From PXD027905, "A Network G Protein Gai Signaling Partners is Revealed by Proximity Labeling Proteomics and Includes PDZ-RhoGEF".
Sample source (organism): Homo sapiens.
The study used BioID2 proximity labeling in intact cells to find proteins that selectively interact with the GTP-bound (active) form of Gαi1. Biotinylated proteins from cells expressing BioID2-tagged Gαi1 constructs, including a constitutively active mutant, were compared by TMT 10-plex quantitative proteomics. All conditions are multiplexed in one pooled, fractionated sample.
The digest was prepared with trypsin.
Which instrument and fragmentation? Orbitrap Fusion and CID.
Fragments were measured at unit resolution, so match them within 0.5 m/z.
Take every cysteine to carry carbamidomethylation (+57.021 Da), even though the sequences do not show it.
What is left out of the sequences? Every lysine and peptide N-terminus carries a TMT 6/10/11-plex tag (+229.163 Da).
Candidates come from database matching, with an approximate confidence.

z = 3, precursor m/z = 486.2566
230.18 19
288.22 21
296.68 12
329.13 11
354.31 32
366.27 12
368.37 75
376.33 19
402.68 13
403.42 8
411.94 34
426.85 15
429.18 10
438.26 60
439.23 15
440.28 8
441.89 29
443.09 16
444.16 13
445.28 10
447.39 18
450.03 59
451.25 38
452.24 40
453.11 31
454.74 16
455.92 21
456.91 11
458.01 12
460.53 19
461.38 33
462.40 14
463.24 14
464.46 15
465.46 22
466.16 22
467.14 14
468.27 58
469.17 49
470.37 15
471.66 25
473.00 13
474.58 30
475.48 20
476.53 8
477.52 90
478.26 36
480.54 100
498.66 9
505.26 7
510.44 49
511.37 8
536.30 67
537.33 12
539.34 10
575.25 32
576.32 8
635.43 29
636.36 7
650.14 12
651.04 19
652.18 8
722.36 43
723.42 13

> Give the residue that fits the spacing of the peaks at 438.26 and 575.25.
Observed difference: 136.99. Matching residue: histidine (H). Residue mass: 137.06.

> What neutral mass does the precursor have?
1455.748 Da, obtained as 3 × (m/z − 1.00728).

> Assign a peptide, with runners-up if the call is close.
AHHCSVCK
Match probability: 98%
Other contenders: none

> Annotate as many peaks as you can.
480.54 [parent-H2O+++] | 368.37 [b4++] | 536.30 [y2+] | 438.26 [b2+] | 510.44 [y6++] | 722.36 [y4+] | 411.94 [b5++] | 461.38 [b6++] | 575.25 [b3+] | 635.43 [y3+] | 441.89 [y5++] | 288.22 [b3++] | 376.33 [y1+] | 439.23 [b2+ isotope] | 723.42 [y4+ isotope] | 537.33 [y2+ isotope] | 576.32 [b3+ isotope] | 636.36 [y3+ isotope]

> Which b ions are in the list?
b2, b3, b4, b5 and b6.